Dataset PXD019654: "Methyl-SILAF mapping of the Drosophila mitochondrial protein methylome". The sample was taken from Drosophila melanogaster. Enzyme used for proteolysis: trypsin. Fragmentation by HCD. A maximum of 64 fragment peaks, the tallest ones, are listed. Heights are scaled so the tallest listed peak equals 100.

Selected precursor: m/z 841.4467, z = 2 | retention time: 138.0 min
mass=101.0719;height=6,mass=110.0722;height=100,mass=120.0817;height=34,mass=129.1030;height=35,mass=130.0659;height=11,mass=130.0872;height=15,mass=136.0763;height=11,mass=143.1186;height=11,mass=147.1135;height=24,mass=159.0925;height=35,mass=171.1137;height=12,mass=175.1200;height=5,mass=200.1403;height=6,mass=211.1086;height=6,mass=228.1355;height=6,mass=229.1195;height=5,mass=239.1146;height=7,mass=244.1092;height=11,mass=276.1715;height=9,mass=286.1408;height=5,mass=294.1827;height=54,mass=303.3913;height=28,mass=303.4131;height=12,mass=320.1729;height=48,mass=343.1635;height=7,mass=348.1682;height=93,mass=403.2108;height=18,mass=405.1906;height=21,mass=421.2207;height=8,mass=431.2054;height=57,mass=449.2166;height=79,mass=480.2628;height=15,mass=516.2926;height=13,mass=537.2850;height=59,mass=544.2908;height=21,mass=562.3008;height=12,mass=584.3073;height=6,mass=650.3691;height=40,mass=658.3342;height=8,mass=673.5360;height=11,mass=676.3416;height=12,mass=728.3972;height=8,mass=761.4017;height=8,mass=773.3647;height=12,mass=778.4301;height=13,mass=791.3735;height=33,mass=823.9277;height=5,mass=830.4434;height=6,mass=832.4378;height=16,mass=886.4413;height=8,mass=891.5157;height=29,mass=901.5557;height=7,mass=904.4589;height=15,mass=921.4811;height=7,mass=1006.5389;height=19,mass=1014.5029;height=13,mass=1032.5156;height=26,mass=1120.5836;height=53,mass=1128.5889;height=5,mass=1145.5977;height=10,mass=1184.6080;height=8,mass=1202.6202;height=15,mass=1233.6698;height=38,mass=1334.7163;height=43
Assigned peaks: imm Q 101.0719 | imm H 110.0722 | imm F 120.0817 | y1-H2O 129.1030 | y1-NH3 130.0872 | int(IG-CO) 143.1186 | y1 147.1135 | imm W 159.0925 | int(IG) 171.1137 | int(LN-CO) 200.1403 | b2 211.1086 | int(LN) 228.1355 | int(DL) 229.1195 | int(HT) 239.1146 | int(GW) 244.1092 | y2-H2O 276.1715 | y2 294.1827 | a3 320.1729 | int(LND) 343.1635 | b3 348.1682 | a4 421.2207 | b4-H2O 431.2054 | b4 449.2166 | y3 480.2628 | y4 537.2850 | b5-H2O 544.2908 | b5 562.3008 | y5 650.3691 | b6-H2O 658.3342 | b6 676.3416 | y6-NH3 761.4017 | b7-H2O 773.3647 | y6 778.4301 | b7 791.3735 | precursor-H2O(2+) 832.4378 | b8-H2O 886.4413 | y7 891.5157 | b8 904.4589 | y8 1006.5389 | b9-H2O 1014.5029 | b9 1032.5156 | y9 1120.5836 | b10 1145.5977 | b11-H2O 1184.6080 | b11 1202.6202 | y10 1233.6698 | y11 1334.7163
Suggested sequence: LN[-17.0265]HTLNDLQIGWFK 70%